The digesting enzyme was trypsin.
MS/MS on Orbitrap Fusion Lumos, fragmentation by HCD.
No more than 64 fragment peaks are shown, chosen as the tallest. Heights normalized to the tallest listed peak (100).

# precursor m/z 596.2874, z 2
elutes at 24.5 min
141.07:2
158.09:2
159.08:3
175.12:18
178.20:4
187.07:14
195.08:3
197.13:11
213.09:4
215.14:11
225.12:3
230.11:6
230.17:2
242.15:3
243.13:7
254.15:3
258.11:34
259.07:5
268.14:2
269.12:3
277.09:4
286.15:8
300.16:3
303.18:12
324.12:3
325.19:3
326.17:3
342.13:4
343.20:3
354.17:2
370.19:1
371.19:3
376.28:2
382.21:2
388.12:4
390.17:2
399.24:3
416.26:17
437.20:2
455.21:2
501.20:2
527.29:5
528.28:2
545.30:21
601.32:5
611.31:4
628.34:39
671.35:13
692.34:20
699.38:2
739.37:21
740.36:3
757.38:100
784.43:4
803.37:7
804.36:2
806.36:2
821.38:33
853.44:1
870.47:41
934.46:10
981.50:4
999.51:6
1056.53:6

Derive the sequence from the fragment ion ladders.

The neutral mass is 1190.560 Da for the 2+ precursor at m/z 596.2874.

The y-ion series, read from the C-terminus, with a start of 19.018 (water plus a proton):
y1 175.12: +156.10 = R
y2 303.18: +128.06 = Q
y3 416.26: +113.08 = L/I
y4 545.30: +129.04 = E
y5 692.34: +147.04 = M(+15.99)
y6 821.38: +129.04 = E
y7 934.46: +113.08 = L/I
Difference between MH+ and the last y ion: 257.11 = a mass that would fit A + W, or E + Q

The b-ion series, read from the N-terminus, with a start of 1.007 (one proton):
b(n) 258.11: +257.10 = a mass that would fit A + W, or C(+57.02) + P, or E + Q
b(n) 371.19: +113.08 = L/I

Together the steps give (257.10 Da)LEM[+15.9949]ELQR, with each open stretch written as its mass. Read L as L or I.

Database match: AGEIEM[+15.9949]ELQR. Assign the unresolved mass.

257.10 = AGE (calculated 257.101)
Whole peptide: calculated 1190.560 Da, measured 1190.560.

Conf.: 0.99
Peak assignments: 158.09: y1-NH3; 175.12: y1; 230.11: a3; 258.11: b3; 286.15: y2-NH3; 300.16: int GEI; 303.18: y2; 343.20: a4; 371.19: b4; 390.17: int IEM[+15.9949]; 399.24: y3-NH3; 416.26: y3; 527.29: y4-H2O; 528.28: y4-NH3; 545.30: y4; 628.34: y5-CH4SO; 692.34: y5; 757.38: y6-CH4SO; 803.37: y6-H2O; 804.36: y6-NH3; 821.38: y6; 870.47: y7-CH4SO; 934.46: y7; 999.51: y8-CH4SO; 1056.53: y9-CH4SO